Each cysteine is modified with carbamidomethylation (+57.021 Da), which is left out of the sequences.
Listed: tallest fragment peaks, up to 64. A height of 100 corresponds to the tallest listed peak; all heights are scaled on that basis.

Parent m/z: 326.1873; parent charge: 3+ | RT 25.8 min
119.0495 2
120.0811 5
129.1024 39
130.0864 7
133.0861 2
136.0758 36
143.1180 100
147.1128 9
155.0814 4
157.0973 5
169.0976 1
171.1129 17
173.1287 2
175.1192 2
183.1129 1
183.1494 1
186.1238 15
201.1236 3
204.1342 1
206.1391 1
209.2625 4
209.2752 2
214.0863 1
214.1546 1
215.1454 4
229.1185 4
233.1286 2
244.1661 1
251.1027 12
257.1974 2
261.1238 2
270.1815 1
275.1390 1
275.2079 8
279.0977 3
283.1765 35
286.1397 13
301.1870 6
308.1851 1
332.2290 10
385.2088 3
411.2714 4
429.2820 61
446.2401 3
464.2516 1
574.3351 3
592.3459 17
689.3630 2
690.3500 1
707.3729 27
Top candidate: VGIDYPGKK, probability 50%; VGLDYPGKK, probability 50%
Neutral mass: 975.540 Da
What each peak is, taking the likeliest candidate:
147.1128 y_1
275.2079 y_2
332.2290 y_3
429.2820 y_4
215.1454 y_4^2+
592.3459 y_5
707.3729 y_6
157.0973 b_2
270.1815 b_3
385.2088 b_4
130.0864 y_1-NH3
257.1974 y_2-H2O
411.2714 y_4-H2O
689.3630 y_6-H2O
690.3500 y_6-NH3
129.1024 a_2
143.1180 GI-CO internal
155.0814 PG internal
171.1129 GI internal
186.1238 GK internal
201.1236 ID-CO internal
229.1185 ID internal
233.1286 YP-CO internal
251.1027 DY-CO internal
261.1238 YP internal
279.0977 DY internal
283.1765 PGK internal
286.1397 GID internal
446.2401 YPGK internal
136.0758 Y immonium

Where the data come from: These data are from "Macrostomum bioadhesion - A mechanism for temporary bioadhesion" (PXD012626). Organism: Macrostomum lignano. The peptides come from proteins digested with trypsin. Data were collected with HCD fragmentation on Q Exactive.